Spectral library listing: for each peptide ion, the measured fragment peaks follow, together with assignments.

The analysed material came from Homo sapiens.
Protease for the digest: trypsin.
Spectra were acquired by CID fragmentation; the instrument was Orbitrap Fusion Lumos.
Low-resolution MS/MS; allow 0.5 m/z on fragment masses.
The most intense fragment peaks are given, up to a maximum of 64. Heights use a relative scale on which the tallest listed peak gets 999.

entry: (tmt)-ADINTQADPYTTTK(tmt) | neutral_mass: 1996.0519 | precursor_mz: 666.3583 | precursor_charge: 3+
mass/charge,I(rel),Annotation
233.16,26,
261.17,17,
362.22,33,
363.37,17,
372.56,30,
373.20,19,
376.29,179,y1
377.34,41,y1 M+1
416.26,16,b2
427.72,46,
428.33,52,
436.99,53,
452.56,50,
461.57,188,
470.53,395,y6++
471.37,15,
472.59,95,b7++
477.38,229,y2
478.38,71,y2 M+1
510.17,17,
519.34,15,
521.07,91,b8-H2O++
521.87,17,
528.10,89,y7++
529.64,63,
530.38,47,
563.58,22,y8++
573.72,17,
578.56,300,b9++ or y3
579.45,78,
611.84,28,
643.42,48,b4
644.37,21,b4 M+1
646.07,74,
648.78,41,
651.60,22,
654.79,999,
679.48,129,y4
680.52,55,y4 M+1
696.72,17,
701.98,30,
710.80,183,b11++
743.36,108,
744.46,27,
745.46,18,
752.38,346,
761.47,19,
793.86,49,
802.41,36,
803.03,290,
811.84,63,
842.56,16,y5
872.55,23,b6
873.57,15,b6 M+1
922.57,16,
939.63,101,y6
940.62,80,
943.60,59,b7
944.61,51,
1054.65,28,y7
1055.63,31,
1058.57,251,b8
1059.59,243,
1060.66,15,
Match confidence: near certain, 99%

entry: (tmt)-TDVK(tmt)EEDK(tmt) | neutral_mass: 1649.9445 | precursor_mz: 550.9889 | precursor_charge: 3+
mass/charge,I(rel),Annotation
230.22,96,
331.28,33,b1
343.84,23,
376.31,326,y1
446.32,352,b2
451.78,64,b4++
455.10,26,
471.87,21,
474.52,23,
475.49,37,
479.26,28,
483.32,32,
484.66,24,
487.31,29,
488.40,20,
491.36,114,y2
498.48,44,
499.54,36,
502.28,32,
505.21,51,
508.19,21,
515.11,23,
516.34,130,b5++
517.16,31,
518.34,98,
520.95,23,
523.43,31,
524.16,25,
526.56,24,
529.06,58,
529.76,624,
530.88,70,
533.18,185,
534.29,32,
535.14,69,
536.37,97,
538.84,22,
539.74,35,
542.13,100,
545.11,165,
562.39,36,
566.83,30,
580.86,126,b6++
589.71,26,
602.88,32,
603.49,673,y6++
620.42,83,y3
629.45,19,
638.46,533,b7++
647.46,145,
653.64,37,
660.99,98,y7++
686.50,19,
702.62,22,
711.57,206,
730.31,21,
738.42,105,
739.03,88,
739.99,83,
747.25,999,
748.19,554,
749.06,570,
1118.63,19,
1334.78,19,
Match confidence: near certain, 99%

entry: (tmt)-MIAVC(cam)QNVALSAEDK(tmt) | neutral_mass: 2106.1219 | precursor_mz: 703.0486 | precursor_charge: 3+
mass/charge,I(rel),Annotation
376.35,129,y1
377.37,22,y1 M+1
403.21,33,
446.15,22,
472.35,18,
473.29,33,
474.35,32,
482.11,27,
491.38,233,y2
492.37,62,y2 M+1
523.81,61,b7++
524.42,75,
545.48,26,b3
546.52,26,
551.10,29,
559.68,44,
573.66,844,b8++
581.70,17,
587.24,17,
600.93,24,
602.41,50,y3-H2O
609.23,999,b9++
620.41,410,y3
621.42,146,y3 M+1
644.47,95,b4
645.50,49,b4 M+1
665.81,681,b10++
671.47,23,
673.42,27,y4-H2O
674.35,17,
686.62,20,
687.76,32,
691.49,235,y4
692.45,91,y4 M+1
694.59,39,
709.29,50,
715.53,23,
716.53,17,
735.38,102,b12-H2O++
735.99,416,
744.34,18,
745.01,45,
756.48,17,
760.47,54,y5-H2O
761.47,23,
778.48,264,y5
779.48,127,y5 M+1
804.54,24,b5
805.53,17,
809.42,180,b13++
866.98,45,
891.57,58,y6
892.54,50,
932.62,20,b6
944.63,21,y7-H2O
945.65,21,
962.66,86,y7
963.64,69,
1047.62,18,
1145.68,39,b8
1146.62,67,
1216.72,44,b9
1217.75,44,
1330.79,28,
Match confidence: near certain, 99%